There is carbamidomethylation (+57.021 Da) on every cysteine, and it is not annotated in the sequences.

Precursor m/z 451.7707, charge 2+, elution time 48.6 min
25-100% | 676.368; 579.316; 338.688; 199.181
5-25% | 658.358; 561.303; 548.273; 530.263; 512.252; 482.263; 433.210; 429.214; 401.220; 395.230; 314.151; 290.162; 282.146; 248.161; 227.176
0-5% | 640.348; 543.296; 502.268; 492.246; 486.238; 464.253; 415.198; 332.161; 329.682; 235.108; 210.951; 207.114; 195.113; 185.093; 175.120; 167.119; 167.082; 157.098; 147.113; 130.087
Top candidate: LIPPSFTK
Confidence in the match: 50%
Close rivals: IIPPSFTK (50%)
Assignments (first sequence): {"130.09": "y1-NH3", "147.11": "y1", "157.10": "int(PS-CO)", "167.08": "int(PS-H2O)", "167.12": "int(PP-CO)", "185.09": "int(PS)", "195.11": "int(PP)", "199.18": "a2", "207.11": "int(SF-CO)", "227.18": "b2", "235.11": "int(SF)", "248.16": "y2", "282.15": "int(PPS)", "290.16": "y5++", "314.15": "int(PSF-H2O)", "329.68": "y6-H2O++", "332.16": "int(PSF)", "338.69": "y6++", "395.23": "y3", "429.21": "int(PPSF)", "433.21": "int(PSFT)", "464.25": "y4-H2O", "482.26": "y4", "530.26": "int(PPSFT)", "561.30": "y5-H2O", "579.32": "y5", "658.36": "y6-H2O", "676.37": "y6"}

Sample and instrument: Sample species: Mus musculus. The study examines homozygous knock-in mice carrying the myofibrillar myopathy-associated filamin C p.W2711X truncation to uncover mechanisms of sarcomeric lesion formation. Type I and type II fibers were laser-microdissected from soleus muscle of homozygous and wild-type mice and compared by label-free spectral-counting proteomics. The proteins had been digested by trypsin. Spectrometer: Q Exactive.